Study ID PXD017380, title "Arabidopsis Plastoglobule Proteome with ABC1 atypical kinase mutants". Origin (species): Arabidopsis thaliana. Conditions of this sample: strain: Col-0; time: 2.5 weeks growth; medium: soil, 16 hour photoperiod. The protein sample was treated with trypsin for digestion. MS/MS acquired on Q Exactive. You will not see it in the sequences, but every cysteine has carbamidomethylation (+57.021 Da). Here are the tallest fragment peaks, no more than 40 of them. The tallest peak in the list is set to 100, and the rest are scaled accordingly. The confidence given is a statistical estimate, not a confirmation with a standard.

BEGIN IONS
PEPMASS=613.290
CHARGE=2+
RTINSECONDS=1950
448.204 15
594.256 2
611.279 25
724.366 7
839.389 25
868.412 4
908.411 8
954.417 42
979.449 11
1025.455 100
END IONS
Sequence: SLADS(fo)LYGTDR [90%]
Modified residues: formylation on S5
Matched intensity: 84%
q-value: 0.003
Precursor neutral mass: 1224.565 Da
Order taken from the database: S1-L2, Y7-R11
What each peak is: y5-NH3 594.256; y5 611.279; y6 724.366; y7 839.389; y8 954.417; y9 1025.455